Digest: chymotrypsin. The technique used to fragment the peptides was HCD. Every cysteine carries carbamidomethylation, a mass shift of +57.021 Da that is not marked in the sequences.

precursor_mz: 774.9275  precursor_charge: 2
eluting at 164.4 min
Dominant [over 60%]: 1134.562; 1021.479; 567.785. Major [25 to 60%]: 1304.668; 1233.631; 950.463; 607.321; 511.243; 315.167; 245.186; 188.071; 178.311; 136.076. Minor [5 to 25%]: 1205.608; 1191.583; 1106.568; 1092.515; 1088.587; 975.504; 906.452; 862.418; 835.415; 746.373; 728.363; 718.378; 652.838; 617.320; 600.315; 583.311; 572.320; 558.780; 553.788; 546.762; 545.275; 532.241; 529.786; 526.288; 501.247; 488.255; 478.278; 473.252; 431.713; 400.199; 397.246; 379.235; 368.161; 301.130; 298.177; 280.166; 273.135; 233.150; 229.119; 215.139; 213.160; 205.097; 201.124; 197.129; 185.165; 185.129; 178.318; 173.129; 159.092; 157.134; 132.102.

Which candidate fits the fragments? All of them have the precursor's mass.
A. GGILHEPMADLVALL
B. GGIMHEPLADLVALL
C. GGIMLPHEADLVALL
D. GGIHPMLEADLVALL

Option A: GGILHEPMADLVALL. Matched b and y ions by option: 14 for A, 12 for B, 12 for C and 12 for D.

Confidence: 99%
Fragment assignments:
132.102	y1
157.134	int AL-CO
185.129	int AL
185.165	int LV-CO
201.124	int DL-CO
213.160	int LV
229.119	int DL
245.186	y2
478.278	b5
511.243	b10++
558.780	b11-H2O++
567.785	b11++
607.321	b6
617.320	b12++
652.838	b13++
835.415	b8
906.452	b9
1021.479	b10
1106.568	a11
1134.562	b11
1233.631	b12
1304.668	b13